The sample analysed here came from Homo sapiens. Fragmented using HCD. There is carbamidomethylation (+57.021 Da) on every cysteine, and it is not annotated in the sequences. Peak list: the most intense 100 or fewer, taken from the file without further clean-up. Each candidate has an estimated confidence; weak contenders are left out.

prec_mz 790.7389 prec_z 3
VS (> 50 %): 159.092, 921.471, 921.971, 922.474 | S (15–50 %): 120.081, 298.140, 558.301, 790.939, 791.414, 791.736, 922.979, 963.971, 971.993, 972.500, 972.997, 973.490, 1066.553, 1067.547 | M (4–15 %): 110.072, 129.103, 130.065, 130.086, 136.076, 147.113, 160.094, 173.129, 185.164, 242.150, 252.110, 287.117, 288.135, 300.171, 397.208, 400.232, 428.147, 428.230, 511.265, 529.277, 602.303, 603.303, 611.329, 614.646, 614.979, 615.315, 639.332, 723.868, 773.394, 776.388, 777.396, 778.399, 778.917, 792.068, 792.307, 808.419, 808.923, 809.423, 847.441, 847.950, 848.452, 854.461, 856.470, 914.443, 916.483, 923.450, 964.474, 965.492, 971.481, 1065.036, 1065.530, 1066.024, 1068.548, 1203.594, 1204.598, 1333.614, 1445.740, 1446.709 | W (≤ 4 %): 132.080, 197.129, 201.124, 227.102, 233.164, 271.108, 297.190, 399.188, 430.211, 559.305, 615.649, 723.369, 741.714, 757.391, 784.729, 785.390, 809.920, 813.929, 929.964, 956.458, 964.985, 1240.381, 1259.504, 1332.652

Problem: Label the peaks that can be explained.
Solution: b17^2+ = 921.97, y16^2+ = 921.47, Imm-W = 159.09, b17^2+ isotope = 922.47, y17^2+ 2nd isotope = 973.00, y9 = 1066.55, y17^2+ isotope = 972.50, y17^2+ = 971.99, b17^2+ 2nd isotope = 922.98, PEA internal = 298.14, y17^2+ 3rd isotope = 973.49, PEAV internal = 397.21, b3 = 242.15, Imm-H = 110.07, y14^2+ = 808.42, y10 isotope = 1204.60, b5-H2O = 511.27, b4 = 428.23, y14^2+ isotope = 808.92, y10 = 1203.59, b5 = 529.28, LW internal = 300.17, y10^2+ = 602.30, WT internal = 288.14, Imm-W isotope = 160.09, y14^2+ 2nd isotope = 809.42, y18^2+ isotope = 1065.53, y18^2+ = 1065.04, y7 = 854.46, y18^2+ 2nd isotope = 1066.02, y2 = 287.12, PEAVIE internal = 639.33, a4 = 400.23, y12^2+ isotope = 723.87, y12 = 1445.74, y12^2+ = 723.37, y14^2+ 3rd isotope = 809.92, TPEA internal = 399.19, parent-H2O^3+ = 784.73, y11 = 1332.65, b15-H2O^2+ = 785.39, PE internal = 227.10

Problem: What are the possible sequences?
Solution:
- AGLWTPEAVIEHPDAVRQLHM: 0.99

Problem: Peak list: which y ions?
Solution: y2, y7, y9, y10, y11, y12, y14, y16, y17 and y18.

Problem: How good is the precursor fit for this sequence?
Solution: Against the calculated m/z of 790.7390, the error is -0.1 ppm.

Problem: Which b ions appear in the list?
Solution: b3, b4, b5 and b17.

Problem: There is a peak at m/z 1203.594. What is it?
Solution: m/z 1203.594 is assigned as y10, that is, the last 10 residues (HPDAVRQLHM), charge 1+.